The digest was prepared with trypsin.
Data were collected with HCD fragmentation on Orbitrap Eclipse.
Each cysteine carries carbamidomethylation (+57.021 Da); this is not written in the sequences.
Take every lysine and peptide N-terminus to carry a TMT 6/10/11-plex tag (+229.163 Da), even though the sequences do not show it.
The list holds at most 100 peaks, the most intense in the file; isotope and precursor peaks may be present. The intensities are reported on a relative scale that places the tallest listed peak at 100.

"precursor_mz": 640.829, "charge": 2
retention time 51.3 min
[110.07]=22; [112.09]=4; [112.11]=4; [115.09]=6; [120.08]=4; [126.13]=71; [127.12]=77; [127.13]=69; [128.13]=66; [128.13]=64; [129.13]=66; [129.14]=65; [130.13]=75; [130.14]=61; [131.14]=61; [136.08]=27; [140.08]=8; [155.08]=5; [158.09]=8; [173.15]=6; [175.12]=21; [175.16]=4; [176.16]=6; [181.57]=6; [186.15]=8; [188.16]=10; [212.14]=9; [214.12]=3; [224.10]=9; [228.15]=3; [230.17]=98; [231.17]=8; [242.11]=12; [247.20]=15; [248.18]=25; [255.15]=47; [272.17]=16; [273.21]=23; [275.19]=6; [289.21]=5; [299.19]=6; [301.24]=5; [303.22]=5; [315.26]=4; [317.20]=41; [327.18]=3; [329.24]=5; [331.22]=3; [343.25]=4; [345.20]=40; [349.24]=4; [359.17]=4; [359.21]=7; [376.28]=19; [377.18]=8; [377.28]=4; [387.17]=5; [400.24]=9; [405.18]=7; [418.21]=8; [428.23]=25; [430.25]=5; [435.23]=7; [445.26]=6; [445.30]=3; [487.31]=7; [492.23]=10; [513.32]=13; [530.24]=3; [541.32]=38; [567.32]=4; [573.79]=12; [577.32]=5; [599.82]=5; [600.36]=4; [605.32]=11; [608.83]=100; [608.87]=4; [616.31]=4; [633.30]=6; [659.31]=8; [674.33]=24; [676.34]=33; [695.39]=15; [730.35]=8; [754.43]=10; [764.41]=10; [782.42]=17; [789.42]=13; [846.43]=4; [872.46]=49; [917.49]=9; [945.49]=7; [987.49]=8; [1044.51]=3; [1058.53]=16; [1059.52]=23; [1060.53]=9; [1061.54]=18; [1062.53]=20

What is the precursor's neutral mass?
First m/z − 1.00728, then × 2: 1279.643 Da.

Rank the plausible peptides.
DM(ox)LPGSYPR
Certainty: near certain
Could also be: none

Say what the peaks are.
112.09	imm. R-NH3
126.13	reporter ion
127.12	reporter ion
127.13	reporter ion
128.13	reporter ion
128.13	reporter ion
129.13	reporter ion
129.14	reporter ion
130.13	reporter ion
130.14	reporter ion
131.14	reporter ion
136.08	imm. Y
158.09	y1-NH3
175.12	y1
224.10	int PGS-H2O
230.17	intact tag
231.17	intact tag isotope
242.11	int PGS
255.15	y2-NH3
272.17	y2
317.20	a1
345.20	b1
405.18	int PGSY
418.21	y3-NH3
428.23	b2-CH4SO
435.23	y3
492.23	b2
541.32	b3-CH4SO
577.32	a3
605.32	b3
608.83	parent-CH4SO++
659.31	y6-NH3
676.34	y6
695.39	b5-CH4SO
782.42	b6-CH4SO
789.42	y7
846.43	b6
872.46	y8-CH4SO
945.49	b7-CH4SO